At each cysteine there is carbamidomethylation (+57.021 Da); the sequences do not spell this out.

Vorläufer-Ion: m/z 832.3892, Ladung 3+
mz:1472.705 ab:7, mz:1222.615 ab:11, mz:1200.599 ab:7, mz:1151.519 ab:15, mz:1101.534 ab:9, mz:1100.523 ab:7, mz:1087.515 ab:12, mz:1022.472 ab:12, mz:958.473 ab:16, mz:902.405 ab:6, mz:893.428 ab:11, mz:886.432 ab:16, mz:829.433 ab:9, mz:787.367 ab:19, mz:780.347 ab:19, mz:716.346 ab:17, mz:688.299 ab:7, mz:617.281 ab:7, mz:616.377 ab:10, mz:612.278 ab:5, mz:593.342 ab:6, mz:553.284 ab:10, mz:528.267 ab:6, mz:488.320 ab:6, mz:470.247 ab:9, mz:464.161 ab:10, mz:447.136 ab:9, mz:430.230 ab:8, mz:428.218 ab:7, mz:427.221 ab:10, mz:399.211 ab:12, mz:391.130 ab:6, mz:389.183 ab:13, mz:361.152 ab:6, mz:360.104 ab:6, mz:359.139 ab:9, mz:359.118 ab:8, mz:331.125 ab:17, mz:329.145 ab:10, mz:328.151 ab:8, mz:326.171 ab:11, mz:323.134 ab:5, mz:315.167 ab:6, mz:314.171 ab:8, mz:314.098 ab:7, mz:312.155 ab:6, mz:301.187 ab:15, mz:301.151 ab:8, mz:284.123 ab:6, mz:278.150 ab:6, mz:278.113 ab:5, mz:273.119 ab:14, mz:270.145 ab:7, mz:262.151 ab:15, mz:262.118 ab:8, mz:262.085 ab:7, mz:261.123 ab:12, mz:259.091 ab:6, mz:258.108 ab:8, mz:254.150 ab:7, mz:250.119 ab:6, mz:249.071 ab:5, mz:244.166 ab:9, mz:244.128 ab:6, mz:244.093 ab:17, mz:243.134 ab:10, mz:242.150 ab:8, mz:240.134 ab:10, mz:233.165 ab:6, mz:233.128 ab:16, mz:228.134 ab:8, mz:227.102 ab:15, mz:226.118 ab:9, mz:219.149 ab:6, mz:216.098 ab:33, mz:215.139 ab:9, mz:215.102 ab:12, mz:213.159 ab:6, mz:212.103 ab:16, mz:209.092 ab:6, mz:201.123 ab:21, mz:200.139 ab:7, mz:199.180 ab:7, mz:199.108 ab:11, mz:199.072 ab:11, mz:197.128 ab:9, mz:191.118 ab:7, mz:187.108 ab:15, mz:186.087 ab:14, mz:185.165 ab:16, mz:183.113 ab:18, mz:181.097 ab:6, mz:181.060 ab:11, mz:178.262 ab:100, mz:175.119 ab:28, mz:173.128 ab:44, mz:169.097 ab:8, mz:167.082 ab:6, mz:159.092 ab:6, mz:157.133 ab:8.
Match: LSEPNM(+15.99)ASISGQLEELYM(+15.99)AHSR
How sure: confident
Other contenders: none close
Modifications: oxidation on M6 and oxidation on M18
Theoretical neutral mass: 2494.1468 Da
Mass error: -0.4 ppm
Share of listed intensity explained: 30%
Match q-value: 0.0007
Protein match: Nucleolar MIF4G domain-containing protein 1 (NOM1, Q5C9Z4)
Position in protein: 372-393
Neutral mass: 2494.146 Da
Order not fixed by the main ion series: L1-S2, E3-P4, N5-M6, A7-L13
Peaks accounted for: 175.119 -> y(1); 262.151 -> y(2); 399.211 -> y(3); 470.247 -> y(4); 617.281 -> y(5); 780.347 -> y(6); 893.428 -> y(7); 1022.472 -> y(8); 1151.519 -> y(9); 201.123 -> b(2); 427.221 -> b(4); 688.299 -> b(6); 553.284 -> y(5)-CH4SO; 829.433 -> y(7)-CH4SO; 958.473 -> y(8)-CH4SO; 1087.515 -> y(9)-CH4SO; 1200.599 -> y(10)-CH4SO; 716.346 -> y(12)-H2O^2+; 1472.705 -> y(13)-CH4SO; 183.113 -> b(2)-H2O; 312.155 -> b(3)-H2O; 173.128 -> a(2); 273.119 -> internal SGQ; 359.139 -> internal PNM(+15.99)

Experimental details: Biological source: Homo sapiens. Sample conditions: strain: HEK293T expressing RUNX1-Clu-Myc; genotype: overexpression of RUNX1-Clu-Myc; treatment: MG132 then Lanatoside C; dose: MG132 5 µM; time: MG132 1 h, then Lanatoside C 6 h. Digest: trypsin. Mass spectrometer Orbitrap Fusion Lumos, fragmentation HCD.